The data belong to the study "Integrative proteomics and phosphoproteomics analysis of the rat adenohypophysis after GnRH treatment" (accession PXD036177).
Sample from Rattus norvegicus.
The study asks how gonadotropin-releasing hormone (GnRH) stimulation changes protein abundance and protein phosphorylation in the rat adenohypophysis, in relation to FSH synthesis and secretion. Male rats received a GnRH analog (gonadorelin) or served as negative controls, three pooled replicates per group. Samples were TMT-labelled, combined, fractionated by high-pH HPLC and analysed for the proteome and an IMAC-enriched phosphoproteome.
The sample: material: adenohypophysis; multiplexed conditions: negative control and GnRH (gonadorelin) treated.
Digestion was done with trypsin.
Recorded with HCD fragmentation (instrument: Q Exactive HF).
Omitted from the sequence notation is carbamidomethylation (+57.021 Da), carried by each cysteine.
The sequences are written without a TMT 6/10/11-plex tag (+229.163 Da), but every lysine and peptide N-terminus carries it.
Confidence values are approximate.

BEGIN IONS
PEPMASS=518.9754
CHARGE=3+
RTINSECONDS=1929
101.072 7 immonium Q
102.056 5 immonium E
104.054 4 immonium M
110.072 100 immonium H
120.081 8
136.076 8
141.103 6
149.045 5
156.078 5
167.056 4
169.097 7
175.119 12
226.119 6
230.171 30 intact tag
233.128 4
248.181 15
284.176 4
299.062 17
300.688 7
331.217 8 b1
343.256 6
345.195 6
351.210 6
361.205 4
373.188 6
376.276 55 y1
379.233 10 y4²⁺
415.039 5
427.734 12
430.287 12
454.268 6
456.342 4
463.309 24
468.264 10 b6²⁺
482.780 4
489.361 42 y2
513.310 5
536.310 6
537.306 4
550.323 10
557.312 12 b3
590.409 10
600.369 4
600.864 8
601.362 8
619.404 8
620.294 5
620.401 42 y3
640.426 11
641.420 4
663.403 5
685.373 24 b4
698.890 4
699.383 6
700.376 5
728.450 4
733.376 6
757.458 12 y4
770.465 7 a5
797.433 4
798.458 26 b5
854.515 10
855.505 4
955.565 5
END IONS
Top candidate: TPEQLHMLK
ID confidence: almost certain
Mods: only the fixed ones
Chemical formula: C64[13C]8H121N15[15N]2O18S
Calculated mass: 1553.9005 Da
Precursor error: +2.5 ppm
Cleavages seen: 7 of 8
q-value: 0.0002
Order not fixed by the main ion series: P2-E3